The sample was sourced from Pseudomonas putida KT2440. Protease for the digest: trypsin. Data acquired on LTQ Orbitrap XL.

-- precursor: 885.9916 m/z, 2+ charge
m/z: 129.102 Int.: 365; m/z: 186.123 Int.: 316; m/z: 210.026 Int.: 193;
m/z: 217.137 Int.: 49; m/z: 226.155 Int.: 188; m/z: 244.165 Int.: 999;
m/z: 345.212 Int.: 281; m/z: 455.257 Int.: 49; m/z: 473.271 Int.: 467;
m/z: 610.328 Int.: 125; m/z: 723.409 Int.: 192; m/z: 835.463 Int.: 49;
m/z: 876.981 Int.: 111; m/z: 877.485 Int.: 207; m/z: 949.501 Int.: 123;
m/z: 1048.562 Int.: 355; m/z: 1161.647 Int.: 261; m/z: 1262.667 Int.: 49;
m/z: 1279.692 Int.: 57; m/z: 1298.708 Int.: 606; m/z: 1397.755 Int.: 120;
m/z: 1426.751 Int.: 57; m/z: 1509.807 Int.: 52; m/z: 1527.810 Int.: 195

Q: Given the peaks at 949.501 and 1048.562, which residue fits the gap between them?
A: Gap 99.061: valine (V), residue mass 99.068.

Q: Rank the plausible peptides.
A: STGKVHLVDSVGVFTPK (99%)

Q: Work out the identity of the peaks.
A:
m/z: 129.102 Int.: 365 y(1)-H2O; m/z: 186.123 Int.: 316 internal GK; m/z: 210.026 Int.: 193 ?;
m/z: 217.137 Int.: 49 ?; m/z: 226.155 Int.: 188 y(2)-H2O; m/z: 244.165 Int.: 999 y(2);
m/z: 345.212 Int.: 281 y(3); m/z: 455.257 Int.: 49 b(5)-H2O; m/z: 473.271 Int.: 467 b(5);
m/z: 610.328 Int.: 125 b(6); m/z: 723.409 Int.: 192 b(7); m/z: 835.463 Int.: 49 ?;
m/z: 876.981 Int.: 111 prec-H2O++; m/z: 877.485 Int.: 207 prec-NH3++; m/z: 949.501 Int.: 123 y(9);
m/z: 1048.562 Int.: 355 y(10); m/z: 1161.647 Int.: 261 y(11); m/z: 1262.667 Int.: 49 b(13)-NH3;
m/z: 1279.692 Int.: 57 b(13); m/z: 1298.708 Int.: 606 y(12); m/z: 1397.755 Int.: 120 ?;
m/z: 1426.751 Int.: 57 b(14); m/z: 1509.807 Int.: 52 b(15)-H2O; m/z: 1527.810 Int.: 195 b(15)

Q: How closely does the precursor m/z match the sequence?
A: Computed m/z 885.9911, giving +0.6 ppm error.

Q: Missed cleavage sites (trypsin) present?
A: 1 missed: after K4.

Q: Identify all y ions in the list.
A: y2, y3, y9, y10, y11 and y12.